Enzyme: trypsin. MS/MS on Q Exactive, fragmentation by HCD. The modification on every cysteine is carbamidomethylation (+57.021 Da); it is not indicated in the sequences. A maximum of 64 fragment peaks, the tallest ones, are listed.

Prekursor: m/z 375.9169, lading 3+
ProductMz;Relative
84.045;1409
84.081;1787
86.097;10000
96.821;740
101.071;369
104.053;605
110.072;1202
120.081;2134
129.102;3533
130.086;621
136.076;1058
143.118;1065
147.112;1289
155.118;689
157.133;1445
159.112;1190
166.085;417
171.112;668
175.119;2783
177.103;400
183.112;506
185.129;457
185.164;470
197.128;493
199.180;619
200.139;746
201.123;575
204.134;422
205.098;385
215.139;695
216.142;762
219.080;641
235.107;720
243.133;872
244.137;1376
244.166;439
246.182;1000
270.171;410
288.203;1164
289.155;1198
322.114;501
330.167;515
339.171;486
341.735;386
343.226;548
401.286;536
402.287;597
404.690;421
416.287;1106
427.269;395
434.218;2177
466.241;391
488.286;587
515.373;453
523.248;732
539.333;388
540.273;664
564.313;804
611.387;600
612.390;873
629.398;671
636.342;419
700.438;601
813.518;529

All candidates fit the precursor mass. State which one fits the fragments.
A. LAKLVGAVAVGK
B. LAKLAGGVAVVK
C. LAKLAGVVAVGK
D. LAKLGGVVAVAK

The answer is B.

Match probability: 0.99
Peak identities:
* 84.081 = immonium K-NH3
* 86.097 = immonium L/I
* 129.102 = y1-H2O+
* 130.086 = y1-NH3+
* 147.112 = y1+
* 157.133 = a2+
* 185.129 = b2+
* 246.182 = y2+
* 416.287 = y4+
* 611.387 = b7+
* 629.398 = y7+
* 700.438 = y8+
* 813.518 = y9+